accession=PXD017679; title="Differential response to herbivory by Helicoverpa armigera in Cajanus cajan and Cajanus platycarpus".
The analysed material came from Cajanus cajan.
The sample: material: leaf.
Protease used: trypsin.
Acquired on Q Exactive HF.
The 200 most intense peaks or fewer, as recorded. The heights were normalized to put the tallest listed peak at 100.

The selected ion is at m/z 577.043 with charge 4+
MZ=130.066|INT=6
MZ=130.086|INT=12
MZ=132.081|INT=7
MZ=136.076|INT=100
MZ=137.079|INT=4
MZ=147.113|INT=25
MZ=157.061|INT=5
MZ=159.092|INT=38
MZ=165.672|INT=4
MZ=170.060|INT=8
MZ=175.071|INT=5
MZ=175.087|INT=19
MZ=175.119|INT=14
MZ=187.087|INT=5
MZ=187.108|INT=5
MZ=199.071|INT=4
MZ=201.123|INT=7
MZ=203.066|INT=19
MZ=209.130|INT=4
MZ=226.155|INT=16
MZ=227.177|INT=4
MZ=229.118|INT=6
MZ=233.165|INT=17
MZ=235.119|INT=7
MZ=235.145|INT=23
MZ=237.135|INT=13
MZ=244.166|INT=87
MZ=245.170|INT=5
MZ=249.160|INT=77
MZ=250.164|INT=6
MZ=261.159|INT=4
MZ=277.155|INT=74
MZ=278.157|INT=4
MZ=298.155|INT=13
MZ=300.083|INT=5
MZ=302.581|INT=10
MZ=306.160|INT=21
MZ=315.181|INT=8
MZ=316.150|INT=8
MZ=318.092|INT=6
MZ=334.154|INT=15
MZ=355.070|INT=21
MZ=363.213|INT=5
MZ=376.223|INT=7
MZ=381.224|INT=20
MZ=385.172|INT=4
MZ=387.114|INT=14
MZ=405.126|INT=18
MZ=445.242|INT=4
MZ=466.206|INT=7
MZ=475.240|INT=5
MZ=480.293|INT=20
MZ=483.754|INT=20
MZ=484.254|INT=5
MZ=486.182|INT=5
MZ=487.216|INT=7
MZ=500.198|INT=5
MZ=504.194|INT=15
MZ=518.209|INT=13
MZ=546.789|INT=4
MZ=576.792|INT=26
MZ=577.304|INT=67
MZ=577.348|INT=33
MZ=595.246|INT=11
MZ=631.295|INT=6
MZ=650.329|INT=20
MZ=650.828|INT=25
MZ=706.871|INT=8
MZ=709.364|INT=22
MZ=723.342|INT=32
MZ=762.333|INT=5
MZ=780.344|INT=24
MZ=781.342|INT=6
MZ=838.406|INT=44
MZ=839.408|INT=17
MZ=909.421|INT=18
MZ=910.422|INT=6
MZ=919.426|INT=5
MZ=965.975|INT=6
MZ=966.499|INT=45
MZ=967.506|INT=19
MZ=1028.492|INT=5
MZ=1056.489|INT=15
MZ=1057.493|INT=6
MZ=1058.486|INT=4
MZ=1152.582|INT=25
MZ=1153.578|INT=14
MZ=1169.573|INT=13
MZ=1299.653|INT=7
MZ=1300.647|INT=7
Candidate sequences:
  IYVSDSDILFWKENDVHPK (confidence 99%)
Molecular formula: C107H157N25O32
Share of listed intensity explained: 69%
Cleavages seen: 13 of 18
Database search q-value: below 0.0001
From protein: Beta-galactosidase (KK1_024130, A0A151TL62)
Species: Cajanus cajan
Fragment assignments: immonium Y = 136.08 | y2 = 244.17 | a2 = 249.16 | b2 = 277.16 | y8 = 966.50 | y7 = 838.41 | immonium W = 159.09 | y9 = 1152.58 | y10^2 iso1 = 650.83 | y1 = 147.11 | b7 = 780.34 | y6 = 709.36 | internal-FW-CO = 306.16 | y8^2 = 483.75 | y3 = 381.22 | y10^2 = 650.33 | y4 = 480.29 | y8 iso1 = 967.51 | internal-SD = 203.07 | internal-SDSD = 405.13 | y7 iso1 = 839.41 | internal-LF-CO = 233.17 | y2-H2O = 226.16 | internal-FW = 334.15 | y9 iso1 = 1153.58 | internal-VH = 237.14 | y1-NH3 = 130.09 | y11^2 = 706.87 | internal-SDI = 316.15 | internal-WK = 315.18 | b3 = 376.22 | y10 iso1 = 1300.65 | internal-DI-CO = 201.12 | internal-HP = 235.12 | internal-NDVH = 466.21 | y10 = 1299.65 | internal-KEND = 487.22 | internal-DSD = 318.09 | b7 iso1 = 781.34 | internal-DI = 229.12 | a2 iso1 = 250.16 | internal-VS = 187.11 | internal-SD-CO = 175.07 | y3-H2O = 363.21 | y8^2 iso1 = 484.25 | y8-NH3^2 = 475.24 | b7-H2O = 762.33 | y2 iso1 = 245.17 | internal-DSD-H2O = 300.08 | b4-H2O = 445.24 | internal-IL = 227.18 | immonium Y iso1 = 137.08 | b2 iso1 = 278.16 | internal-LF = 261.16